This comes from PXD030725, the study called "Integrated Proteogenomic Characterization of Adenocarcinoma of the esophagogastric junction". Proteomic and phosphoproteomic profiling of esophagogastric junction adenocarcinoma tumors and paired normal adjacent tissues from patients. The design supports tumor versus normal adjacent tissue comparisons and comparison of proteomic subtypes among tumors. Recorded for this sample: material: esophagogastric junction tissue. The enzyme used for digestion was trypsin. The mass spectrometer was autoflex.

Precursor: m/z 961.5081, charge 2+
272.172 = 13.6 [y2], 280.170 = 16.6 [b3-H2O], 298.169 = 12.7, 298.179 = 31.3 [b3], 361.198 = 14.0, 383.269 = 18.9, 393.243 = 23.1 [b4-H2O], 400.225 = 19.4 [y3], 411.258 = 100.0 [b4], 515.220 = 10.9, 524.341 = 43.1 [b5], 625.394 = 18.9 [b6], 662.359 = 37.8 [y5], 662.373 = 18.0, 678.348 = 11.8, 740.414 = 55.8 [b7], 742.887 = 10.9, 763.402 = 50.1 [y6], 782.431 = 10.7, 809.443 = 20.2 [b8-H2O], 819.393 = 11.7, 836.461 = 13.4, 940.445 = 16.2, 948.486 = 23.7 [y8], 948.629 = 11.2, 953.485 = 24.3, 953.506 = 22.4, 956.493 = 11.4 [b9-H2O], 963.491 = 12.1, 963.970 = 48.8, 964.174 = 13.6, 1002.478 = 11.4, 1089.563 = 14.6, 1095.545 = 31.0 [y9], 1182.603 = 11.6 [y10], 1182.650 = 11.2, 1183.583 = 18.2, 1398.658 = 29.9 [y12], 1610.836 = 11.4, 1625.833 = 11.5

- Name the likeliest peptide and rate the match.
  PSLLITDSFNATYVQPR
Certainty: confident, 99%

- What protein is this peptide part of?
  Cleavage and polyadenylation specificity factor subunit 2 (CPSF2, Q9P2I0), residues 195 to 211.

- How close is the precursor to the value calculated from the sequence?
  The calculated m/z is 961.5045, so the error is +3.7 ppm.